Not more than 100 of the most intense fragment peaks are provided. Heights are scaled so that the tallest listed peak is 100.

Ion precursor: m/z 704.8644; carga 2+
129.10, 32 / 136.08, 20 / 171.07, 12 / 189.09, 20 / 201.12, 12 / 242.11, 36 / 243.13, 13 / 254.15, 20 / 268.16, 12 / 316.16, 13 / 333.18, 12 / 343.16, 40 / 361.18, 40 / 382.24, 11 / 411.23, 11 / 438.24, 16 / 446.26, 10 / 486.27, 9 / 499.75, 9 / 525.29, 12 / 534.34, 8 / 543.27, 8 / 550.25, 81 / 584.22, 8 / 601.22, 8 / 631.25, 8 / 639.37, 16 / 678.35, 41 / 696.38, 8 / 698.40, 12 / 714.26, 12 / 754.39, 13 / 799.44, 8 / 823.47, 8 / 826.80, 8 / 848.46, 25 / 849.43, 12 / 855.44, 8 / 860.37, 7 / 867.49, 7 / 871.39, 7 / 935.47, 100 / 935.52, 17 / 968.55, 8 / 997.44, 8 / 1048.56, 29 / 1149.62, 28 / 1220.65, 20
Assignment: STATISGLKPGVDY
P(correct): 99%
Modifications: none | Formula: C62H101N15O22 | Theoretical neutral mass: 1407.7246 Da | Precursor error: -7.3 ppm | Share of listed intensity explained: 52% | Peptide ends: one end was not made by the enzyme
Fragment annotation: 136.08 [imm. Y] | 189.09 [b2] | 201.12 [internal IS] | 242.11 [b3-H2O] | 343.16 [b4-H2O] | 543.27 [b6-H2O] | 550.25 [y5] | 678.35 [y6] | 848.46 [y8] | 935.47 [y9] | 1048.56 [y10] | 1149.62 [y11] | 1220.65 [y12]

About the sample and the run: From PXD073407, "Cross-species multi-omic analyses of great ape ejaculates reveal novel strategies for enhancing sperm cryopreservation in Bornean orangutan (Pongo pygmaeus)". The study covers Pan troglodytes and Pongo pygmaeus. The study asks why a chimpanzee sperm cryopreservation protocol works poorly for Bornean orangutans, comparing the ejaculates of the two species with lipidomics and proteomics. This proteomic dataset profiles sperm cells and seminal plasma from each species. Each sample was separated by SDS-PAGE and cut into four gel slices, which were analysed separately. Recorded for this sample: material: seminal plasma. Digestion: trypsin. Instrument | Orbitrap Fusion.